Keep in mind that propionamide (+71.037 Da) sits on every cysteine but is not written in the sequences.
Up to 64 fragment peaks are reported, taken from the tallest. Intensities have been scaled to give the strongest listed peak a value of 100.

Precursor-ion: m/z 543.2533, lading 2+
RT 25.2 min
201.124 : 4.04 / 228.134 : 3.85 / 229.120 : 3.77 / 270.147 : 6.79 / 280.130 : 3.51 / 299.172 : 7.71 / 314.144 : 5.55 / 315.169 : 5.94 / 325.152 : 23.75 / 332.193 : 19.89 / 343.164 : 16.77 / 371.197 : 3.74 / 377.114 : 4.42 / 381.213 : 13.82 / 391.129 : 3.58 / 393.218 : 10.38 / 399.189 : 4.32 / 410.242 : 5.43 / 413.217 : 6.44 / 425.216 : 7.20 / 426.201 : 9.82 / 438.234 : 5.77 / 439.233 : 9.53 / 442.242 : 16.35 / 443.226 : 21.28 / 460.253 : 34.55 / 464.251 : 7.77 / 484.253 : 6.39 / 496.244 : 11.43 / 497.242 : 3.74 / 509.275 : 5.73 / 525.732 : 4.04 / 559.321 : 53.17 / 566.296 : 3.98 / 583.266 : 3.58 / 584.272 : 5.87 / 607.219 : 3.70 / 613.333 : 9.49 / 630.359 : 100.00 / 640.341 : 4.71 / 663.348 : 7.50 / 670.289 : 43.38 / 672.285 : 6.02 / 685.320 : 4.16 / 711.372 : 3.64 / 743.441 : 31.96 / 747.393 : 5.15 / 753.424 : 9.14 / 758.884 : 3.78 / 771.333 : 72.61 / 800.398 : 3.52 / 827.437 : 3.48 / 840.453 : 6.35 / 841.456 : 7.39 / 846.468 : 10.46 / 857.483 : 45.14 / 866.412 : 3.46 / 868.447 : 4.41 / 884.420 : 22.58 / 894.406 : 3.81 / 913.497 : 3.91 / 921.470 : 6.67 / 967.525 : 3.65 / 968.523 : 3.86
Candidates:
1. SNITCDSFK	99%
Calculated monoisotopic mass: 1084.4859 Da; Precursor error: +5.6 ppm; Bond coverage: 5 of 8; Species: Homo sapiens; Neutral mass: 1084.492 Da; Specificity: one end was not made by the enzyme; Order not fixed by the main ion series: S1-N2, S7-K9
Annotated peaks: 381.213 = y3, 496.244 = y4, 670.289 = y5, 771.333 = y6, 884.420 = y7, 315.169 = b3, 866.412 = y7-H2O, 399.189 = b4-NH3, 377.114 = CDS internal, 391.129 = TCD internal

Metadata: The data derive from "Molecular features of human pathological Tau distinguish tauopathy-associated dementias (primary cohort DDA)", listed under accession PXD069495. Species sampled: Homo sapiens. The digestion used trypsin. The mass spectrometer was timsTOF Pro.